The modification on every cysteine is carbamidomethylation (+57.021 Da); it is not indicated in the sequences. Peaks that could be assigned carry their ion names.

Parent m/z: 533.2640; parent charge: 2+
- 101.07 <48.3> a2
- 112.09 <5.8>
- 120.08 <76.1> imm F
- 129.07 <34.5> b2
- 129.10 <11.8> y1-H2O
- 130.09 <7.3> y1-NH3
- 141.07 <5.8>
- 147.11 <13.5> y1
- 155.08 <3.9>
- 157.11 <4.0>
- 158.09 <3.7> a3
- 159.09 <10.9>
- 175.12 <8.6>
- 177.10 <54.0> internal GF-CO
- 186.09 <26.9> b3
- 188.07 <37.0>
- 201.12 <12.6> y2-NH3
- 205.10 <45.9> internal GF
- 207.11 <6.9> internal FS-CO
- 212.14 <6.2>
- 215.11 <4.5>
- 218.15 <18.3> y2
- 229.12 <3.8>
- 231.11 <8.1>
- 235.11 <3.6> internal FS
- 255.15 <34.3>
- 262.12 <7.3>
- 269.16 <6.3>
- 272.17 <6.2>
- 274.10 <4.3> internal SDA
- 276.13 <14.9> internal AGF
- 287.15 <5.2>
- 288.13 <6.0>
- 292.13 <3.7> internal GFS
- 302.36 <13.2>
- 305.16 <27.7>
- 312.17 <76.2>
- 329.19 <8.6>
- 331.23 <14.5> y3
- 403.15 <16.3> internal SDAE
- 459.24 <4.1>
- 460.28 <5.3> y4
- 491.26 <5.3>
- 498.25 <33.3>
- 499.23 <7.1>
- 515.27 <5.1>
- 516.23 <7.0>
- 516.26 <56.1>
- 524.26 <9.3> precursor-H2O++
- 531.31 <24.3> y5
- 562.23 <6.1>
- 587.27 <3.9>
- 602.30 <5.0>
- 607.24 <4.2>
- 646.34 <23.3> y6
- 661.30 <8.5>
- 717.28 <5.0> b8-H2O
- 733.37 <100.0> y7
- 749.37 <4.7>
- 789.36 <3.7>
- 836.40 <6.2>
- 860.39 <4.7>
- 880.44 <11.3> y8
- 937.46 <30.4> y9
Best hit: GAGFSDAEIAK 0.99
PTMs: none
Formula: C46H72N12O17
Theoretical neutral mass: 1064.5138 Da
Precursor error: -0.4 ppm
Explained intensity: 58%
Observed mass: 1064.513 Da
Residues whose order the peaks leave open: G1-A2

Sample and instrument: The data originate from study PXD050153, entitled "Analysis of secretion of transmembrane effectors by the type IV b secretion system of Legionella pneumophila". Species sampled: Legionella pneumophila. enzyme=trypsin. Note that the data were acquired on Q Exactive with HCD fragmentation.